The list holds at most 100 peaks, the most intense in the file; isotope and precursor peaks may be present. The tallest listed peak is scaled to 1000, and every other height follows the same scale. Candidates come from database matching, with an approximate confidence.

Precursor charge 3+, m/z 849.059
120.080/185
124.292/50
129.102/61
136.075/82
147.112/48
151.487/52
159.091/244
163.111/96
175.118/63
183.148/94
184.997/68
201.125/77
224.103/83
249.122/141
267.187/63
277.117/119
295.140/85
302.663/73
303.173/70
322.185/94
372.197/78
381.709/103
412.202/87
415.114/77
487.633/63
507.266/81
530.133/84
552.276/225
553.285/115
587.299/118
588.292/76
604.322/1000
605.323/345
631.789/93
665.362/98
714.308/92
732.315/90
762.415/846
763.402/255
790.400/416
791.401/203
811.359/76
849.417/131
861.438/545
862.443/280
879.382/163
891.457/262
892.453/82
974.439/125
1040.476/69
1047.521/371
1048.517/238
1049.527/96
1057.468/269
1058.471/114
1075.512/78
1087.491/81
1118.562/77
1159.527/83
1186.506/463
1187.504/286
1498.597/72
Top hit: GASRPWEGTDEPGSAWAWPGFQR (near certain)
Modified residues: none | Source protein: Torsin-3A (TOR3A, Q9H497) | Location: 25-47 | Species: Homo sapiens
Fragment assignments: 175.118 -> y1 | 303.173 -> y2 | 507.266 -> y4 | 604.322 -> y5 | 302.663 -> y5²⁺ | 790.400 -> y6 | 861.438 -> y7 | 1047.521 -> y8 | 1118.562 -> y9 | 1087.491 -> y19²⁺ | 372.197 -> b4 | 1057.468 -> b10 | 1186.506 -> b11 | 714.308 -> b14²⁺ | 587.299 -> y5-NH3 | 412.202 -> b8-H2O²⁺ | 120.080 -> Imm-F | 159.091 -> Imm-W | 605.323 -> y5 M+1 | 791.401 -> y6 M+1 | 862.443 -> y7 M+1 | 1048.517 -> y8 M+1 | 1049.527 -> y8 M+2 | 1058.471 -> b10 M+1 | 1187.504 -> b11 M+1

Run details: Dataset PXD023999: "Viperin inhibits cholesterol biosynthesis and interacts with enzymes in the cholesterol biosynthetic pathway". The analysed material came from Homo sapiens. Sample conditions: strain: HEK293T; material: cells; genotype: 3x-FLAG-viperin overexpression; treatment: anti-FLAG pull-down; extract: anti-FLAG immunoprecipitation. For digestion, trypsin was used. The fragmentation method was HCD, and the measurements were made on Orbitrap Fusion.